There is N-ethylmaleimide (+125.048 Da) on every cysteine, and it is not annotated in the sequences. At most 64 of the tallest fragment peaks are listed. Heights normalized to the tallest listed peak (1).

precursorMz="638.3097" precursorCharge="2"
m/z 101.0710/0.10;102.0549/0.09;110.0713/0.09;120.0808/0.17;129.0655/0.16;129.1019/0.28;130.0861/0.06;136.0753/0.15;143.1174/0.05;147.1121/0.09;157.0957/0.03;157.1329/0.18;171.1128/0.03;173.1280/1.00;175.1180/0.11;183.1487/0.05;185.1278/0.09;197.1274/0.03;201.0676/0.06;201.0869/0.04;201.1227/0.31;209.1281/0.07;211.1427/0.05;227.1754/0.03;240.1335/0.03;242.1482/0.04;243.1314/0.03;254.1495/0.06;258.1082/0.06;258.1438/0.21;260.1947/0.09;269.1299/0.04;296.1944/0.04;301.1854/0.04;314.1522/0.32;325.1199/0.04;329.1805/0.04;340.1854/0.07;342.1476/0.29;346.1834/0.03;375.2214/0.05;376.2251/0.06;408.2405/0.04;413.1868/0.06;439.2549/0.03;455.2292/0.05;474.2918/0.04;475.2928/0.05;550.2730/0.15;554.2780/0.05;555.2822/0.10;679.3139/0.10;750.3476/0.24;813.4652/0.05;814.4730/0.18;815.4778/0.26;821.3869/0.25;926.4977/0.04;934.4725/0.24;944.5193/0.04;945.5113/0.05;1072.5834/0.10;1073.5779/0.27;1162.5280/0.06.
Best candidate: LCLAAEGFGNR, 0.99
Modifications: only the fixed ones
Molecular formula: C55H86N16O17S
Explained intensity: 30%
Backbone bonds with an ion: 8 of 10
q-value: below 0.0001
Measured neutral mass: 1274.605 Da
Marked peaks:
m/z 101.0710/0.10 [?];102.0549/0.09 [Imm-E];110.0713/0.09 [?];120.0808/0.17 [Imm-F];129.0655/0.16 [?];129.1019/0.28 [?];130.0861/0.06 [?];136.0753/0.15 [?];143.1174/0.05 [?];147.1121/0.09 [?];157.0957/0.03 [?];157.1329/0.18 [?];171.1128/0.03 [?];173.1280/1.00 [?];175.1180/0.11 [y1];183.1487/0.05 [?];185.1278/0.09 [?];197.1274/0.03 [?];201.0676/0.06 [?];201.0869/0.04 [?];201.1227/0.31 [?];209.1281/0.07 [?];211.1427/0.05 [?];227.1754/0.03 [?];240.1335/0.03 [?];242.1482/0.04 [?];243.1314/0.03 [?];254.1495/0.06 [?];258.1082/0.06 [internal-AEG];258.1438/0.21 [?];260.1947/0.09 [?];269.1299/0.04 [?];296.1944/0.04 [?];301.1854/0.04 [?];314.1522/0.32 [a2];325.1199/0.04 [?];329.1805/0.04 [?];340.1854/0.07 [?];342.1476/0.29 [b2];346.1834/0.03 [y3];375.2214/0.05 [?];376.2251/0.06 [?];408.2405/0.04 [?];413.1868/0.06 [internal-CLA];439.2549/0.03 [?];455.2292/0.05 [b3];474.2918/0.04 [?];475.2928/0.05 [?];550.2730/0.15 [y5];554.2780/0.05 [?];555.2822/0.10 [?];679.3139/0.10 [y6];750.3476/0.24 [y7];813.4652/0.05 [?];814.4730/0.18 [?];815.4778/0.26 [?];821.3869/0.25 [y8];926.4977/0.04 [?];934.4725/0.24 [y9];944.5193/0.04 [?];945.5113/0.05 [?];1072.5834/0.10 [?];1073.5779/0.27 [?];1162.5280/0.06 [y10].

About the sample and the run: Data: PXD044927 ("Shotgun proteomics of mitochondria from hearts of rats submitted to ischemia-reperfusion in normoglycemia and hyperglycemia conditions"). organism=Rattus norvegicus. enzyme=trypsin. What were the spectra measured on? Q Exactive HF.